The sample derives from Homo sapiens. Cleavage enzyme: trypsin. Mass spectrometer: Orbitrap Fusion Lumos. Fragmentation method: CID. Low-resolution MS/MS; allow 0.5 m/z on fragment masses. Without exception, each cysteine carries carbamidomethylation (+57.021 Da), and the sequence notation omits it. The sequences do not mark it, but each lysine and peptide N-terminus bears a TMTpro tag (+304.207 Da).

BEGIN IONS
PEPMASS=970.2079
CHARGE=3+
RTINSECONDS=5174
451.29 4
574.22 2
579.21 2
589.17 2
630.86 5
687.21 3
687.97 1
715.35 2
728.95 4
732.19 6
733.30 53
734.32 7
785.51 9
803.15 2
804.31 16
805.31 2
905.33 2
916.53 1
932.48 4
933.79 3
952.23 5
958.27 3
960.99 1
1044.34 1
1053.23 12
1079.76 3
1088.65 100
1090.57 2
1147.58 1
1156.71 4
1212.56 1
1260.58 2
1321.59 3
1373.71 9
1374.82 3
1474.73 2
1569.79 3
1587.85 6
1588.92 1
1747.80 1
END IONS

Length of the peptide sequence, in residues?
Residue count: 21.

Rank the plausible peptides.
  AVTESINQLITLCTQQAPGQK | confident

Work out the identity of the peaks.
451.29	y1
733.30	y4
804.31	y5
932.48	y6
1321.59	y9
905.33	b6
1147.58	b8
1260.58	b9
630.86	b9^2+
1373.71	b10
1474.73	b11
1587.85	b12
1747.80	b13
1053.23	b16^2+
1088.65	b17^2+
728.95	b11-H2O^2+
1569.79	b12-H2O
785.51	b12-H2O^2+
1079.76	b17-H2O^2+
1156.71	b19-H2O^2+
734.32	y4 13C
805.31	y5 13C
1374.82	b10 13C
1588.92	b12 13C

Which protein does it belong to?
Talin-2 (TLN2, Q9Y4G6), residues 1343 to 1363.

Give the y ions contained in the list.
y1, y4, y5, y6 and y9.

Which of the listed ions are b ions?
b6, b8, b9, b10, b11, b12, b13, b16 and b17.

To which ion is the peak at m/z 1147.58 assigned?
The annotation at m/z 1147.58 is b8, which stands for the first 8 residues (AVTESINQ), charge 1+.